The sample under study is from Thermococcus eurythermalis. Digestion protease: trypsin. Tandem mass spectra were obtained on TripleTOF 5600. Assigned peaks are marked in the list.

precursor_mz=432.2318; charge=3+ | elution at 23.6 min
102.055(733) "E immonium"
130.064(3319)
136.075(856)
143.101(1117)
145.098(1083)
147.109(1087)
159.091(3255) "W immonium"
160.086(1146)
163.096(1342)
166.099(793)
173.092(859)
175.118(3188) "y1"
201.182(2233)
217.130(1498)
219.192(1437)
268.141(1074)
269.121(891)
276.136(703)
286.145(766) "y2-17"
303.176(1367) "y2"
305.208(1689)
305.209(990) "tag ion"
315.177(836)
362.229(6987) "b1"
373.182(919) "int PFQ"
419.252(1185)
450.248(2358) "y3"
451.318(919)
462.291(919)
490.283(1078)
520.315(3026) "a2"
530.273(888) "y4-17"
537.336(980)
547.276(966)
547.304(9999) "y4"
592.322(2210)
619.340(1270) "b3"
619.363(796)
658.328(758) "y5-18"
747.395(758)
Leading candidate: [+304.2054]-GWAEPFQR
Match confidence: 0.99
Molecular formula: C53[13C]7H87N16[15N]O15; Measured neutral mass: 1293.674 Da; Residues the ladder does not order: W2-A3